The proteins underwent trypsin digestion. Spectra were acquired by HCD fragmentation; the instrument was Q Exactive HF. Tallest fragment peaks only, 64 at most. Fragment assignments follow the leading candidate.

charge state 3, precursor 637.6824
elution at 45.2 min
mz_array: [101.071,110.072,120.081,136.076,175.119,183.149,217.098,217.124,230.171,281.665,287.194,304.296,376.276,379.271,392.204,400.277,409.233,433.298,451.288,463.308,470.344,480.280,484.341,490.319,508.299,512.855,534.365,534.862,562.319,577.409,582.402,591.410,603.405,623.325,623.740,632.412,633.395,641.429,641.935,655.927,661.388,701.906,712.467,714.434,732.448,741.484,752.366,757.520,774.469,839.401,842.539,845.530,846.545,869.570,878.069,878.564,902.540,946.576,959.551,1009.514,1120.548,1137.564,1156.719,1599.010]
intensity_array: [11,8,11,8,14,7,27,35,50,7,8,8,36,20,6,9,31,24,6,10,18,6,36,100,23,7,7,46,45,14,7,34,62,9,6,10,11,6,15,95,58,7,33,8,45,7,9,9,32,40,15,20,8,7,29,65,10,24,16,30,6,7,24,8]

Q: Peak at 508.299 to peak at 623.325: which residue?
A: The gap amounts to 115.026; the matching residue is aspartate (D) at residue mass 115.027.

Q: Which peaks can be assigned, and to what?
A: [(175.119, "y1 +R"), (409.233, "y3 +PH"), (508.299, "y4 +V"), (623.325, "y5 +D"), (752.366, "y6 +E"), (839.401, "y7 +S"), (1009.514, "y9 +GI"), (1137.564, "y10 +Q"), (287.194, "b1 +(+229.16)-G"), (562.319, "b3 +FQ"), (661.388, "b4 +V"), (774.469, "b5 +L"), (959.551, "b7 +QG"), (392.204, "y3-17"), (1120.548, "y10-17"), (633.395, "a4"), (101.071, "imm Q"), (110.072, "imm H"), (120.081, "imm F"), (230.171, "cleaved tag")]

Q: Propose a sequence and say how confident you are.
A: (+229.16)-GFQVLQGISEDVPHR - 99%